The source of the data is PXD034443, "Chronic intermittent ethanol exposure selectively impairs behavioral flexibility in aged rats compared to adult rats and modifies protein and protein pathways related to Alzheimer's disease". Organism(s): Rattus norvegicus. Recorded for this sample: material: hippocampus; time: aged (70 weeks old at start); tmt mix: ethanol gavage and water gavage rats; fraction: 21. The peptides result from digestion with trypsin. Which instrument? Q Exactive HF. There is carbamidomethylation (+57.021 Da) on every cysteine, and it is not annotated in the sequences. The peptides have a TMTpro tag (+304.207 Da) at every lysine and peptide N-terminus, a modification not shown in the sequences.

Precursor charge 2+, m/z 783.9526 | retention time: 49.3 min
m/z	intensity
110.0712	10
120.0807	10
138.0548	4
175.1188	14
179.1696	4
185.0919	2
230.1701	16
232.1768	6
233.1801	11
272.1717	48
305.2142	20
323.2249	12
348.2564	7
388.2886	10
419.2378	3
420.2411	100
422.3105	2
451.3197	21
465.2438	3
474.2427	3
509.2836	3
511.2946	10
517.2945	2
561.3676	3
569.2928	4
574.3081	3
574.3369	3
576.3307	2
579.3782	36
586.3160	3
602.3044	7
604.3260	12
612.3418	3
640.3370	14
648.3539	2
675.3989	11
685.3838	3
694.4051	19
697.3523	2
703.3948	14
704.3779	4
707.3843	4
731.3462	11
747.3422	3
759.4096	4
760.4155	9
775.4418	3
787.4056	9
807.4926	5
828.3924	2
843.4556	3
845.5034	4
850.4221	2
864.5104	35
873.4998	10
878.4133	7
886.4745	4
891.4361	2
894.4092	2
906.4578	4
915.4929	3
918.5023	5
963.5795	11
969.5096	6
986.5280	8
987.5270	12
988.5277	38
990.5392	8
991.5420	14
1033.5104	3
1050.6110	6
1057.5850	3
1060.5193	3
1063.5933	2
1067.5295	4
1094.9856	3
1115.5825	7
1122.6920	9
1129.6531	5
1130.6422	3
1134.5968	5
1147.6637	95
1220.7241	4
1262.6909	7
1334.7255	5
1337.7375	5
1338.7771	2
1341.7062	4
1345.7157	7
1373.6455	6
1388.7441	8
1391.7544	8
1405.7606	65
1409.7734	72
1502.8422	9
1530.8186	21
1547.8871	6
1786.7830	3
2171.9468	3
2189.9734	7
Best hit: DPSVGLDQK
ID confidence: secure
Chemical formula: C56[13C]14H117N13[15N]4O22
Theoretical neutral mass: 1565.8910 Da
Explained intensity: 44%
Cleavages seen: 8 of 8
Fragment annotation: 185.0919 [internal PS] | 305.2142 [intact tag] | 420.2411 [b1] | 451.3197 [y1] | 517.2945 [b2] | 561.3676 [y2-18] | 569.2928 [internal PSVGLD] | 574.3369 [y8^2+] | 576.3307 [a3] | 579.3782 [y2] | 586.3160 [b3-18] | 604.3260 [b3] | 675.3989 [a4] | 685.3838 [b4-18] | 694.4051 [y3] | 703.3948 [b4] | 760.4155 [b5] | 775.4418 [p-17^2+] | 807.4926 [y4] | 845.5034 [a6] | 864.5104 [y5] | 873.4998 [b6] | 963.5795 [y6] | 988.5277 [b7] | 1050.6110 [y7] | 1129.6531 [y8-18] | 1130.6422 [y8-17] | 1147.6637 [y8]